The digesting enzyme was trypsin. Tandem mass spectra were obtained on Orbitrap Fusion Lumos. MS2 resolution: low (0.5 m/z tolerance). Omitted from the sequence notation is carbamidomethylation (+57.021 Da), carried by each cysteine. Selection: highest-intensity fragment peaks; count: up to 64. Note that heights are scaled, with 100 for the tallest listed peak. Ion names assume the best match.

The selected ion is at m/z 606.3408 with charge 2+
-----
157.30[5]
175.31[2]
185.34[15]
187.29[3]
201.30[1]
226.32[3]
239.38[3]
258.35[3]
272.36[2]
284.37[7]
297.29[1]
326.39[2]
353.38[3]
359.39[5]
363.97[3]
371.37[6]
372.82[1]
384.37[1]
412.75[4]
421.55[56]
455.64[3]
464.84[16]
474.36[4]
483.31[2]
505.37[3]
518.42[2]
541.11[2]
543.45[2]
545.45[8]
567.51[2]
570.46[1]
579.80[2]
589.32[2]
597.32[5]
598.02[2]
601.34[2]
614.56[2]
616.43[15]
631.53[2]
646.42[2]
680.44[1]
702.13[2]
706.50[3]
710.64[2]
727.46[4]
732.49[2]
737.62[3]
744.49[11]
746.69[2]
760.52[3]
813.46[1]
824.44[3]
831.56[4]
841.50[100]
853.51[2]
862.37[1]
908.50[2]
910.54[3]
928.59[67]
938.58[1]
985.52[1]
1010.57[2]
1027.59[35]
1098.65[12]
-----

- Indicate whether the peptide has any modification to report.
  Nope.

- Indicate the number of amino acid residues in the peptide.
  Residue count: 12.

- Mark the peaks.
  m/z 185.34: b2+
m/z 284.37: b3+
m/z 353.38: b4-H2O+
m/z 359.39: y3+
m/z 371.37: b4+
m/z 421.55: y8++
m/z 464.84: y9++
m/z 474.36: y4+
m/z 505.37: y10-H2O++
m/z 545.45: y5+
m/z 616.43: y6+
m/z 727.46: y7-NH3+
m/z 744.49: y7+
m/z 824.44: y8-NH3+
m/z 841.50: y8+
m/z 853.51: b9+
m/z 910.54: y9-H2O+
m/z 928.59: y9+
m/z 1027.59: y10+
m/z 1098.65: y11+

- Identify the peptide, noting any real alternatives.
  - IAVSPQAADIAR [confident, 99%]

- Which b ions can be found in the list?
  b2, b3, b4 and b9.

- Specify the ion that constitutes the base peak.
  Ion y8+ is the peak at m/z 841.50: the last 8 residues (PQAADIAR), charge 1+.